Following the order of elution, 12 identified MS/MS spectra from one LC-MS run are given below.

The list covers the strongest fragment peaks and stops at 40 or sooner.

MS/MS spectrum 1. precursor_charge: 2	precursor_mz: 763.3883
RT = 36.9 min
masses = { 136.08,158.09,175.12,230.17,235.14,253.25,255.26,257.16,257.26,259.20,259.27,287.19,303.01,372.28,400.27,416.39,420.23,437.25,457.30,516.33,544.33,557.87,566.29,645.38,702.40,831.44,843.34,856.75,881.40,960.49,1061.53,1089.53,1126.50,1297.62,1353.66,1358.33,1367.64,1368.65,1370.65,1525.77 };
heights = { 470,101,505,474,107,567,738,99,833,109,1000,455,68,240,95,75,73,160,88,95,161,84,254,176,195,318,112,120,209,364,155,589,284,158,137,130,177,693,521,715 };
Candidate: (+229.16)-GIGSTGEEEYVR
P(correct): 99%
Marked peaks:
| m/z | ion |
|---|---|
| 136.08 | imm(Y) |
| 158.09 | y1-17 |
| 175.12 | y1 |
| 230.17 | intact tag |
| 257.16 | y2-17 |
| 259.20 | a1 |
| 287.19 | b1 |
| 372.28 | a2 |
| 400.27 | b2 |
| 420.23 | y3-17 |
| 437.25 | y3 |
| 457.30 | b3 |
| 516.33 | a4 |
| 544.33 | b4 |
| 566.29 | y4 |
| 645.38 | b5 |
| 702.40 | b6 |
| 831.44 | b7 |
| 881.40 | y7 |
| 960.49 | b8 |
| 1061.53 | a9 |
| 1089.53 | b9 |
| 1126.50 | y10 |
| 1525.77 | p |

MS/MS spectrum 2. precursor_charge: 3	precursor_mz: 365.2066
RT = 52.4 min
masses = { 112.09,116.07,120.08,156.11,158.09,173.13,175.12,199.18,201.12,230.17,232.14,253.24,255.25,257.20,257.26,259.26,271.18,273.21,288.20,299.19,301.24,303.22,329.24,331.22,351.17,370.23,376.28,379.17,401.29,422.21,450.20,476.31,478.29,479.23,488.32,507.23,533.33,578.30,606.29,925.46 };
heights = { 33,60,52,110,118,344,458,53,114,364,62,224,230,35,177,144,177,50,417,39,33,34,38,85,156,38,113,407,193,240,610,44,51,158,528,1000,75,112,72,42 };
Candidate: [+229.1629]-C[+45.9877]AGVSLIR
P(correct): 90%
Marked peaks:
| m/z | ion |
|---|---|
| 112.09 | imm(R-17) |
| 158.09 | y1-17 |
| 173.13 | int SL-28 |
| 175.12 | y1 |
| 201.12 | int SL |
| 230.17 | intact tag |
| 271.18 | y2-17 |
| 288.20 | y2 |
| 351.17 | a1 |
| 379.17 | b1 |
| 401.29 | y3 |
| 422.21 | a2 |
| 450.20 | b2 |
| 479.23 | a3 |
| 488.32 | y4 |
| 507.23 | b3 |
| 578.30 | a4 |
| 606.29 | b4 |

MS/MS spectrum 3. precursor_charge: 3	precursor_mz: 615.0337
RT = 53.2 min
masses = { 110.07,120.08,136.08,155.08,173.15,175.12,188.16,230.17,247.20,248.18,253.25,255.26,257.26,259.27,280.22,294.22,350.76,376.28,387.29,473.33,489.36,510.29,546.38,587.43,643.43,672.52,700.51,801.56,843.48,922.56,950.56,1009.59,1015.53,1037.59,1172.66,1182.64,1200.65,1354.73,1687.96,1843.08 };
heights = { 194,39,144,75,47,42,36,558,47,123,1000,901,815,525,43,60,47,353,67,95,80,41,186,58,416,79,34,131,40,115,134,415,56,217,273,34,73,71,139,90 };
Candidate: [+229.1629]-K[+229.1629]LTC[+45.9877]SYPGIK[+229.1629]
P(correct): 90%
Marked peaks:
| m/z | ion |
|---|---|
| 136.08 | imm(Y) |
| 230.17 | intact tag |
| 294.22 | b1^2 |
| 350.76 | b2^2 |
| 376.28 | y1 |
| 489.36 | y2 |
| 510.29 | b5-18^2 |
| 546.38 | y3 |
| 587.43 | b1 |
| 643.43 | y4 |
| 672.52 | a2 |
| 700.51 | b2 |
| 801.56 | b3 |
| 922.56 | a4 |
| 950.56 | b4 |
| 1009.59 | a5 |
| 1037.59 | b5 |
| 1172.66 | a6 |
| 1182.64 | b6-18 |
| 1200.65 | b6 |
| 1354.73 | b8 |
| 1843.08 | p |

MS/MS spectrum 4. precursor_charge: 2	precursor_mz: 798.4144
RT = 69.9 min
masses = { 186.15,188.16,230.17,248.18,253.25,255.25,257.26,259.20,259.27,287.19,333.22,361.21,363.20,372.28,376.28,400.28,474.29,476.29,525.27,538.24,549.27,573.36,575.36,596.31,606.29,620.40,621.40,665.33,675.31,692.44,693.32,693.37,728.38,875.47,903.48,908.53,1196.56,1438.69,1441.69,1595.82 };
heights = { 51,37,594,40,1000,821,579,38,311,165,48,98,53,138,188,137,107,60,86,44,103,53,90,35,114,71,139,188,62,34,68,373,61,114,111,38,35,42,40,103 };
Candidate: [+229.1629]-GLC[+45.9877]GSPLPAC[+45.9877]K[+229.1629]
P(correct): 90%
Marked peaks:
| m/z | ion |
|---|---|
| 230.17 | intact tag |
| 259.20 | a1 |
| 287.19 | b1 |
| 372.28 | a2 |
| 376.28 | y1 |
| 400.28 | b2 |
| 525.27 | y2 |
| 549.27 | b3 |
| 596.31 | y3 |
| 606.29 | b4 |
| 665.33 | a5 |
| 675.31 | b5-18 |
| 693.32 | b5 |
| 1196.56 | y9 |
| 1595.82 | p |

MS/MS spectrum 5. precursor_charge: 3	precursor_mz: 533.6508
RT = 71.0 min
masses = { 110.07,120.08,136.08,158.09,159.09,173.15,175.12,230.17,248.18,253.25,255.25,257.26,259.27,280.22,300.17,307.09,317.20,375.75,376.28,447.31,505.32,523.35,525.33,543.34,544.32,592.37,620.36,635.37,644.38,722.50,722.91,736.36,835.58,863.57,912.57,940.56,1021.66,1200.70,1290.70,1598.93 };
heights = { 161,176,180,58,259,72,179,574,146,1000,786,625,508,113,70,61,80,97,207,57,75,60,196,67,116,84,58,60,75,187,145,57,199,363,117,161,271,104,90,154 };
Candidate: [+229.1629]-K[+229.1629]YLWILC[+45.9877]R
P(correct): 90%
Marked peaks:
| m/z | ion |
|---|---|
| 136.08 | imm(Y) |
| 158.09 | y1-17 |
| 159.09 | imm(W) |
| 175.12 | y1 |
| 230.17 | intact tag |
| 307.09 | y2-17 |
| 375.75 | b2^2 |
| 525.33 | b4^2 |
| 722.50 | a2 |
| 736.36 | y5 |
| 835.58 | a3 |
| 863.57 | b3 |
| 1598.93 | p |

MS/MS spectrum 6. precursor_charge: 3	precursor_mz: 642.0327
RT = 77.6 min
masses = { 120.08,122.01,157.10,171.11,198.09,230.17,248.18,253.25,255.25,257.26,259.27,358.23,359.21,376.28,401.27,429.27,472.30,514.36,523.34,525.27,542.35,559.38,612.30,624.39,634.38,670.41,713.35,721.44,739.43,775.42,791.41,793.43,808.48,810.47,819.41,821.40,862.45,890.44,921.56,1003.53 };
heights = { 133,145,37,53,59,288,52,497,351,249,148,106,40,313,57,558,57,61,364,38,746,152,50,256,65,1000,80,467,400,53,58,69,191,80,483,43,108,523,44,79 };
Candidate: [+229.1629]-GAALQC[+45.9877]AILSPTFK[+229.1629]
P(correct): 90%
Marked peaks:
| m/z | ion |
|---|---|
| 120.08 | imm(F) |
| 230.17 | intact tag |
| 358.23 | b2 |
| 376.28 | y1 |
| 401.27 | a3 |
| 429.27 | b3 |
| 514.36 | a4 |
| 523.34 | y2 |
| 542.35 | b4 |
| 624.39 | y3 |
| 670.41 | b5 |
| 721.44 | y4 |
| 775.42 | y12-17^2 |
| 791.41 | a6 |
| 808.48 | y5 |
| 819.41 | b6 |
| 862.45 | a7 |
| 890.44 | b7 |
| 921.56 | y6 |
| 1003.53 | b8 |

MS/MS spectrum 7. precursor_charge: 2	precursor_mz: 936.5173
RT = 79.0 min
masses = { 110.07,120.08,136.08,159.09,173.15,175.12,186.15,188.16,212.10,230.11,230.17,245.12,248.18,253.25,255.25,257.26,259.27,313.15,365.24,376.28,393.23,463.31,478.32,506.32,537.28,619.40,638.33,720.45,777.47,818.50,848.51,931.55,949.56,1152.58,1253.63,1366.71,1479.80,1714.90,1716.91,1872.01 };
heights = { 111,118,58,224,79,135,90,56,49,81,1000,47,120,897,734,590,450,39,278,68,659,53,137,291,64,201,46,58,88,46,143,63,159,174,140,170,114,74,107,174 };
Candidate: (+229.16)-YILTGATWVTGAFSR
P(correct): 99%
Marked peaks:
| m/z | ion |
|---|---|
| 120.08 | imm(F) |
| 136.08 | imm(Y) |
| 159.09 | imm(W) |
| 175.12 | y1 |
| 212.10 | int TGA-18 |
| 230.11 | int TGA |
| 230.17 | intact tag |
| 245.12 | y2-17 |
| 365.24 | a1 |
| 393.23 | b1 |
| 478.32 | a2 |
| 506.32 | b2 |
| 537.28 | y5 |
| 619.40 | b3 |
| 638.33 | y6 |
| 720.45 | b4 |
| 777.47 | b5 |
| 848.51 | b6 |
| 931.55 | b7-18 |
| 949.56 | b7 |
| 1152.58 | y11 |
| 1253.63 | y12 |
| 1366.71 | y13 |
| 1479.80 | y14 |
| 1872.01 | p |

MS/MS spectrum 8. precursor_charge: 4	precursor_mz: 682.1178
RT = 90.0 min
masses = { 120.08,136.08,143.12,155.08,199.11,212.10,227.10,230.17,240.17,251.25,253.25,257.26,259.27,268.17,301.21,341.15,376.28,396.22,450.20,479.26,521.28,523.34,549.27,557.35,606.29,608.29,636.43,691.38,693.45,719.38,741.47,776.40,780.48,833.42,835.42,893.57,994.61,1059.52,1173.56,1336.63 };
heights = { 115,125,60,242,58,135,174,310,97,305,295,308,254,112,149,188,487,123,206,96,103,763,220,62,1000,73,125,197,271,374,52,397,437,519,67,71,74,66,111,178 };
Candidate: [+229.1629]-AC[+45.9877]VGIGGPENYPGIQTLSGLFK[+229.1629]
P(correct): 90%
Marked peaks:
| m/z | ion |
|---|---|
| 120.08 | imm(F) |
| 136.08 | imm(Y) |
| 155.08 | int GP |
| 199.11 | int PE-28 |
| 212.10 | int GGP |
| 227.10 | int PE |
| 230.17 | intact tag |
| 268.17 | int PGI |
| 301.21 | b1 |
| 341.15 | int PEN |
| 376.28 | y1 |
| 396.22 | int PGIQ |
| 450.20 | b2 |
| 521.28 | a3 |
| 523.34 | y2 |
| 549.27 | b3 |
| 606.29 | b4 |
| 636.43 | y3 |
| 691.38 | a5 |
| 693.45 | y4 |
| 719.38 | b5 |
| 776.40 | b6 |
| 780.48 | y5 |
| 833.42 | b7 |
| 893.57 | y6 |
| 994.61 | y7 |
| 1059.52 | b9 |
| 1173.56 | b10 |
| 1336.63 | b11 |

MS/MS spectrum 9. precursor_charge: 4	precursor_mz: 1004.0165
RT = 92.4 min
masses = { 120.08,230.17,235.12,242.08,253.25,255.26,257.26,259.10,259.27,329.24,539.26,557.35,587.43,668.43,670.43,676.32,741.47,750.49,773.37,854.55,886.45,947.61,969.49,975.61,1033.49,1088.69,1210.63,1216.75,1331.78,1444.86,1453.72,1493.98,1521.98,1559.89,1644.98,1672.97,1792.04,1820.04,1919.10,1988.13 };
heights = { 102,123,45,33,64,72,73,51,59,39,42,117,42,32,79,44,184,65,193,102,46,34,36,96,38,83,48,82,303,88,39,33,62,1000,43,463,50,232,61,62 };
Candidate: [+229.1629]-K[+229.1629]YPQLQDLDLFVSC[+45.9877]VEINEGALM[+15.9949]LPHYNSR
P(correct): 90%
Marked peaks:
| m/z | ion |
|---|---|
| 120.08 | imm(F) |
| 230.17 | intact tag |
| 235.12 | int PH |
| 539.26 | y4 |
| 587.43 | b1 |
| 676.32 | y5 |
| 750.49 | b2 |
| 773.37 | y6 |
| 886.45 | y7 |
| 947.61 | a4 |
| 969.49 | y8-64 |
| 975.61 | b4 |
| 1033.49 | y8 |
| 1088.69 | b5 |
| 1210.63 | y11-64 |
| 1216.75 | b6 |
| 1331.78 | b7 |
| 1444.86 | b8 |
| 1453.72 | y13-64 |
| 1559.89 | b9 |
| 1644.98 | a10 |
| 1672.97 | b10 |
| 1792.04 | a11 |
| 1820.04 | b11 |
| 1919.10 | b12 |
| 1988.13 | b13-18 |

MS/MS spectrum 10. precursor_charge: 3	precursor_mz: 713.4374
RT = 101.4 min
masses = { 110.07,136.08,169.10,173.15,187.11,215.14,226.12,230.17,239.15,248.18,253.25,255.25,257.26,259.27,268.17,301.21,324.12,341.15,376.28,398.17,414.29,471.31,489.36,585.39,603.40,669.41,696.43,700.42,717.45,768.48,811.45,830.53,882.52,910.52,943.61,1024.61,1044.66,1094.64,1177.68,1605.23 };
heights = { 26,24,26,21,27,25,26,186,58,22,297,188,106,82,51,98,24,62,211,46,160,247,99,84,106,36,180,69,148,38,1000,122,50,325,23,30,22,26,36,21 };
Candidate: (+229.16)-AIGPQDVLATLLNNLK(+229.16)
P(correct): 99%
Marked peaks:
| m/z | ion |
|---|---|
| 215.14 | int TL |
| 226.12 | int PQ |
| 230.17 | intact tag |
| 268.17 | int IGP |
| 301.21 | b1 |
| 341.15 | int PQD |
| 376.28 | y1 |
| 398.17 | int GPQD |
| 414.29 | b2 |
| 471.31 | b3 |
| 489.36 | y2 |
| 585.39 | y3-18 |
| 603.40 | y3 |
| 696.43 | b5 |
| 700.42 | y4-17 |
| 717.45 | y4 |
| 811.45 | b6 |
| 830.53 | y5 |
| 882.52 | a7 |
| 910.52 | b7 |
| 943.61 | y6 |
| 1044.66 | y7 |
| 1094.64 | b9 |
| 1177.68 | b10-18 |

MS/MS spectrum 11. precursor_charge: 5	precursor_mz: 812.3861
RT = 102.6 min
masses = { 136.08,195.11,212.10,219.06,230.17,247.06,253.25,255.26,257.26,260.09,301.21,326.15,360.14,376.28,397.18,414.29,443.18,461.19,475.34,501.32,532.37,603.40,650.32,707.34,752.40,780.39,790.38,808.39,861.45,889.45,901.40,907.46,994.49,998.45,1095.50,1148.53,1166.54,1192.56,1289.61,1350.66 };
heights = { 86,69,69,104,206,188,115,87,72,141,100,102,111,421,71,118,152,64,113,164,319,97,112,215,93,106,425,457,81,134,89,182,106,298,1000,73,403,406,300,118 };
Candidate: [+229.1629]-ALSC[+45.9877]GTVSADLAPC[+45.9877]VTYLQAPNNASPPPPC[+45.9877]C[+45.9877]AGVK[+229.1629]
P(correct): 90%
Marked peaks:
| m/z | ion |
|---|---|
| 136.08 | imm(Y) |
| 195.11 | int PP |
| 212.10 | int PN |
| 219.06 | int PC[+45.9877]-28 |
| 230.17 | intact tag |
| 247.06 | int PC[+45.9877] |
| 301.21 | b1 |
| 326.15 | int PNN |
| 376.28 | y1 |
| 397.18 | int APNN |
| 414.29 | b2 |
| 475.34 | y2 |
| 501.32 | b3 |
| 532.37 | y3 |
| 603.40 | y4 |
| 650.32 | b4 |
| 707.34 | b5 |
| 752.40 | y5 |
| 780.39 | a6 |
| 790.38 | b6-18 |
| 808.39 | b6 |
| 889.45 | b7-18 |
| 901.40 | y6 |
| 907.46 | b7 |
| 994.49 | b8 |
| 998.45 | y7 |
| 1095.50 | y8 |
| 1166.54 | y20-17^2 |
| 1192.56 | y9 |
| 1289.61 | y10 |

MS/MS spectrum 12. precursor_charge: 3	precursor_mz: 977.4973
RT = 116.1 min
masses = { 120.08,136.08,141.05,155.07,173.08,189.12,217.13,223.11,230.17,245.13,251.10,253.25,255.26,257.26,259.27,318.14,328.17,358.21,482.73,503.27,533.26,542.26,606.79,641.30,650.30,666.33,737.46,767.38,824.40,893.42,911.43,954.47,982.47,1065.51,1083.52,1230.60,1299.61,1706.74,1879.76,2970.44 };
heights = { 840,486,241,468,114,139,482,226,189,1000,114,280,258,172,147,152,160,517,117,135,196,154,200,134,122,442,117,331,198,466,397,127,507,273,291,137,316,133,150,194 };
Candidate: (+229.16)-DTGYTGSATFSYEAFMLTVLPFLVA
P(correct): 90%
Marked peaks:
| m/z | ion |
|---|---|
| 120.08 | imm(F) |
| 136.08 | imm(Y) |
| 189.12 | y2 |
| 217.13 | int PF-28 |
| 223.11 | int SY-28 |
| 230.17 | intact tag |
| 245.13 | int PF |
| 251.10 | int SY |
| 358.21 | int LPF |
| 503.27 | b3 |
| 666.33 | b4 |
| 767.38 | b5 |
| 824.40 | b6 |
| 893.42 | b7-18 |
| 911.43 | b7 |
| 954.47 | a8 |
| 982.47 | b8 |
| 1065.51 | b9-18 |
| 1083.52 | b9 |
| 1299.61 | b11-18 |

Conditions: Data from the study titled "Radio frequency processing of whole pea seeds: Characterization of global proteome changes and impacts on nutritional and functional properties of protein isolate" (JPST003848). The biological material was derived from Lathyrus oleraceus subsp. oleraceus. The sample: material: seed protein isolate. The sample was digested using trypsin. Analysis was carried out on Q Exactive.